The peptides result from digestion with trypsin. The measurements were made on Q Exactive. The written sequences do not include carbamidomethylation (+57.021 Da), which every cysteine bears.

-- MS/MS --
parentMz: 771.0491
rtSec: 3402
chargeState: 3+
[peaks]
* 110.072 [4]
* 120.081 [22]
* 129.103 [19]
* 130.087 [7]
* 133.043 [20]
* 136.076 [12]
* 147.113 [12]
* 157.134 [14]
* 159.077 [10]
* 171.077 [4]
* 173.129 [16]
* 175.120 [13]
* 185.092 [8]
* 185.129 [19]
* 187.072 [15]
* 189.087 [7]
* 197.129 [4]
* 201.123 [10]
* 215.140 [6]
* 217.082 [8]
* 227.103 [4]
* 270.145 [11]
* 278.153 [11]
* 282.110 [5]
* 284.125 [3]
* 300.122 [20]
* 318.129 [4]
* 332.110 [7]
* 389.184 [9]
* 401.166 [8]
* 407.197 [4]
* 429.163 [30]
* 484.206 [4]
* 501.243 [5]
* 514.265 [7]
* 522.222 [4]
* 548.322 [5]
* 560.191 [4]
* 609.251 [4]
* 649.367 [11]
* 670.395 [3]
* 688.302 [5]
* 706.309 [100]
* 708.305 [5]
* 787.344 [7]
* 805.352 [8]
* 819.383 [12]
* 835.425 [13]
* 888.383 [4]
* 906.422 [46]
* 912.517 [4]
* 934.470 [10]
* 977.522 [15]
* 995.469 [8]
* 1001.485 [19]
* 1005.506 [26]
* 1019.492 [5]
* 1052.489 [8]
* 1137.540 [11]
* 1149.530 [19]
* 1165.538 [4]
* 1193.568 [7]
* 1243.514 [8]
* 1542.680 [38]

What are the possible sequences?
LATDTTSDITVSTVSLPSDEMK (0.99)

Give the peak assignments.
129.10 -> y1-H2O, 130.09 -> y1-NH3, 147.11 -> y1, 157.13 -> a2, 171.08 -> int(TS-H2O), 173.13 -> int(TV-CO), 185.09 -> int(PS), 185.13 -> b2, 189.09 -> int(TS), 197.13 -> int(IT-H2O), 201.12 -> int(TV), 215.14 -> int(IT), 217.08 -> int(TD), 278.15 -> y2, 318.13 -> int(TDT), 332.11 -> int(SDE), 389.18 -> y3-H2O, 407.20 -> y3, 429.16 -> int(PSDE), 522.22 -> y4, 609.25 -> y5, 688.30 -> y6-H2O, 706.31 -> y6, 787.34 -> b8-H2O, 805.35 -> b8, 819.38 -> y7, 906.42 -> y8, 1001.49 -> b10-H2O, 1005.51 -> y9, 1019.49 -> b10, 1193.57 -> y11
Likely also present: RPLFEFSGACPGCGETPYIR (3+, m/z 772.03): 175.12 -> y1, 548.32 -> y4, 649.37 -> y5, 835.43 -> y7, 1052.49 -> y9, 1149.53 -> y10, 1165.54 -> b10